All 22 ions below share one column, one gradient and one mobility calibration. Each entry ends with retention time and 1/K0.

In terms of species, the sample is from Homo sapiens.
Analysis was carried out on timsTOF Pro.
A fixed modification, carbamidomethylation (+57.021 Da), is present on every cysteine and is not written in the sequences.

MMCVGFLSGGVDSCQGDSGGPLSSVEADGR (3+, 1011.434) RT 82.1 min; 1/K0 = 1.029
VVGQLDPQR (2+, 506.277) RT 27.6 min; 1/K0 = 0.832
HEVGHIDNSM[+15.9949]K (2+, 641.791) RT 0.1 min; 1/K0 = 0.923
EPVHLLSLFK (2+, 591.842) RT 67.7 min; 1/K0 = 0.925
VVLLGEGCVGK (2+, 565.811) RT 46.5 min; 1/K0 = 0.910
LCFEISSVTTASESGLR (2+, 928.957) RT 71.6 min; 1/K0 = 1.127
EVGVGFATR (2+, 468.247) RT 37.0 min; 1/K0 = 0.826
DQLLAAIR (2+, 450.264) RT 52.3 min; 1/K0 = 0.823
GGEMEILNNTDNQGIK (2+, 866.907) RT 50.6 min; 1/K0 = 1.081
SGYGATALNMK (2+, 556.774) RT 36.6 min; 1/K0 = 0.887
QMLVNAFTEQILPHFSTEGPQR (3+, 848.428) RT 89.0 min; 1/K0 = 0.972
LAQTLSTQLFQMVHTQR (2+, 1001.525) RT 71.4 min; 1/K0 = 1.302
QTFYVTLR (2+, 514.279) RT 51.5 min; 1/K0 = 0.865
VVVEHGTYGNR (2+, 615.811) RT 18.4 min; 1/K0 = 0.924
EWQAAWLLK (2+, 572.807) RT 73.4 min; 1/K0 = 0.897
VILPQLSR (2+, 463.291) RT 51.1 min; 1/K0 = 0.820
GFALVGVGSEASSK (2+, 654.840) RT 52.5 min; 1/K0 = 0.952
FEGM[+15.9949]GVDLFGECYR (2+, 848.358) RT 67.2 min; 1/K0 = 1.059
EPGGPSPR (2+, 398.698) RT 7.1 min; 1/K0 = 0.762
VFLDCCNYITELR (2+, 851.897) RT 72.9 min; 1/K0 = 1.116
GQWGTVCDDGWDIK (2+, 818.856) RT 62.6 min; 1/K0 = 1.070
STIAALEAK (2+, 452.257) RT 32.9 min; 1/K0 = 0.815